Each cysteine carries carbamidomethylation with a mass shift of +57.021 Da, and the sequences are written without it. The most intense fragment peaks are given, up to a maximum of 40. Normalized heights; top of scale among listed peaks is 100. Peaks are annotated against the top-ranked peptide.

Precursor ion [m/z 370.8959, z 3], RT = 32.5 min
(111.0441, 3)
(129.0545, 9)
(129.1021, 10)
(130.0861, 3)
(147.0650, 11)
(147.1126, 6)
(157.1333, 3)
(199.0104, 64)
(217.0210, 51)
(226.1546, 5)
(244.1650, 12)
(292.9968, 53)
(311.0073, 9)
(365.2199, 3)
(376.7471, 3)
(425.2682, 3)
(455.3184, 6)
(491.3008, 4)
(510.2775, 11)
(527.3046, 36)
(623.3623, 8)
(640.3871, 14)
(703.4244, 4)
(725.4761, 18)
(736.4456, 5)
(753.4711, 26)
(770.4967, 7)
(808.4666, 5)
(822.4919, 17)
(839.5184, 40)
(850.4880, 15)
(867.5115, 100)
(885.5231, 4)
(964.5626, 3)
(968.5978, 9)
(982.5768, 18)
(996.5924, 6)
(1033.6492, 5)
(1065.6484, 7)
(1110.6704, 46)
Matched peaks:
147.1126: y1
244.1650: y2
527.3046: b4
640.3871: b5
753.4711: b6
867.5115: b7
964.5626: b8
129.1021: y1-H2O
130.0861: y1-NH3
226.1546: y2-H2O
510.2775: b4-NH3
623.3623: b5-NH3
736.4456: b6-NH3
850.4880: b7-NH3
725.4761: a6
839.5184: a7
365.2199: prec-NH3(3+)
1110.6704: prec
Matches:
- RVRDLLNPK (high)
Formula: C48H87N17O13 | Precursor mass error: -0.9 ppm | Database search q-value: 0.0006 | Measured neutral mass: 1109.666 Da

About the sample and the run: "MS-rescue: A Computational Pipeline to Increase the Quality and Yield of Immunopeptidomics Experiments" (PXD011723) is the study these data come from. The sample is from Homo sapiens. Detergent lysis, W6/32 anti-HLA class I immunoprecipitation, acid elution, reversed-phase prefractionation pooled into two fractions (odd/even), nano-UPLC-MS/MS on Orbitrap Fusion Lumos, unspecific cleavage, label-free. Sample preparation did not include digestion with a protease. What were the spectra measured on? Orbitrap Fusion Lumos.